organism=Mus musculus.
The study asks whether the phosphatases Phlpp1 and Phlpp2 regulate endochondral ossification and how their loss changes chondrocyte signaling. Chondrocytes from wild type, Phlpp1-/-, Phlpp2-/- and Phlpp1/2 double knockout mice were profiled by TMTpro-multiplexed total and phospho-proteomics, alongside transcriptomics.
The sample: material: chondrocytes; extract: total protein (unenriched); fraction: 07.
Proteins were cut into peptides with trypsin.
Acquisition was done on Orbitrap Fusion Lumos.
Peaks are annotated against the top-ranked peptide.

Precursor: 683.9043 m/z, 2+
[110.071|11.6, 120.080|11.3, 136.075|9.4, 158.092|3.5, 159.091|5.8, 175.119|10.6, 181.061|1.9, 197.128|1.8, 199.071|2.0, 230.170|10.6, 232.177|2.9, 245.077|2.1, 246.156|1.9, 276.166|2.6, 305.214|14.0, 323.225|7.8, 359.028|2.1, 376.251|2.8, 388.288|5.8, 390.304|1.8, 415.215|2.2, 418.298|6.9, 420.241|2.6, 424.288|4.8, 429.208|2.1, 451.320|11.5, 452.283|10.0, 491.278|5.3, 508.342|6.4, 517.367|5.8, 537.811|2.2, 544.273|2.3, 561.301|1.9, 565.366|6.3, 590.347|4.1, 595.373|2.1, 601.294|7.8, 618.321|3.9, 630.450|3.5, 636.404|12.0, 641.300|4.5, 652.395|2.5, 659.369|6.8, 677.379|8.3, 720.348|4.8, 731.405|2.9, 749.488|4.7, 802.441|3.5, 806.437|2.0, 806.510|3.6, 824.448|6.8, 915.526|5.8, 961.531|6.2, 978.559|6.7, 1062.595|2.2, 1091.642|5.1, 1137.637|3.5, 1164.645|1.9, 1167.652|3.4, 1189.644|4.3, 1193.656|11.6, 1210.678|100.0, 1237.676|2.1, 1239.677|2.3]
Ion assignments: 175.119 is y(1), 276.166 is y(2), 561.301 is y(5), 618.321 is y(6), 731.405 is y(7), 802.441 is y(8), 915.526 is y(9), 452.283 is b(1), 565.366 is b(2), 636.404 is b(3), 749.488 is b(4), 806.510 is b(5), 1091.642 is b(8), 158.092 is y(1)-NH3, 544.273 is y(5)-NH3, 601.294 is y(6)-NH3, 424.288 is a(1), 120.080 is imm(F), 305.214 is tag ion
Candidates, best first:
1) [TMTpro]-FIAIGPSTTR (very high, 99%)
Matched intensity: 28%
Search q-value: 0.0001
Protein: Uroporphyrinogen-III synthase (Uros, P51163)
Position in protein: 221-230
Protein's organism: Mus musculus
Observed mass: 1365.794 Da